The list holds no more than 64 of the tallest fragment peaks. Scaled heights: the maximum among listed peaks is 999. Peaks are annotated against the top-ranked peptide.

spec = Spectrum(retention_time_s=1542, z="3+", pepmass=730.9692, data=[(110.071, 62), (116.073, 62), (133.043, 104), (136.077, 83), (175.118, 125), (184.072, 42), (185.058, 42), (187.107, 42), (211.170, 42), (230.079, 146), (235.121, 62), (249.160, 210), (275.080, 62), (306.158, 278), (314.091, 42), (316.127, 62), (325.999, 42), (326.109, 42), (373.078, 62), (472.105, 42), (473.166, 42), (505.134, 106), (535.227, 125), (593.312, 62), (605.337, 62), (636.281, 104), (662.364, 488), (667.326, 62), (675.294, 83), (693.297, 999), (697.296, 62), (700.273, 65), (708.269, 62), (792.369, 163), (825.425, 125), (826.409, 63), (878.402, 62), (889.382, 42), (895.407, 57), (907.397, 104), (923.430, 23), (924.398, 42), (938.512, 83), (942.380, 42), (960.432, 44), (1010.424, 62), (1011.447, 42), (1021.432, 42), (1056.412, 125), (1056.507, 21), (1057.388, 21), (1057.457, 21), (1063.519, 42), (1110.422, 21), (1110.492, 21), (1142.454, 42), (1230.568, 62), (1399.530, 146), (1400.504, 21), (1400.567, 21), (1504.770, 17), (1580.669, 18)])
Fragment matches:
175.118: y1
306.158: y2
535.227: y4
636.281: y5
693.297: y6
792.369: y7
907.397: y8
1021.432: y9
924.398: y16(2+)
230.079: b2
895.407: b8
1010.424: b9
1399.530: b12
700.273: b12(2+)
675.294: y6-H2O
889.382: y8-H2O
326.109: b3-H2O
708.269: b6-NH3
316.127: a3
235.121: int(PH)
275.080: int(C(+57.02)N)
505.134: int(DC(+57.02)ND)
110.071: imm H
133.043: imm C(cam)
ID: DNNPHFGIDC(+57.02)NDVGTNDMR
Posterior probability: 0.99
Formula: C87H131N29O34S2; Precursor mass error: +0.1 ppm; Matched intensity: 56%; Bond coverage: 12 of 18; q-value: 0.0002; Source protein: T-complex protein 1 subunit epsilon (LOC101500765, A0A1S2YCZ4); Residues: 480-498; Species: Cicer arietinum; Order not fixed by the main ion series: D1-N2, P4-I8, N16-D17

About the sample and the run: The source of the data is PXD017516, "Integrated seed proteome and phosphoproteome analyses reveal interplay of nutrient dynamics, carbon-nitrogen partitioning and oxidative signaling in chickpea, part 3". The sample originates from Cicer arietinum. Sample conditions: material: seed; extract: TiO2 phosphopeptide enrichment. Enzymatic digestion was performed using trypsin. Data were collected on TripleTOF 6600.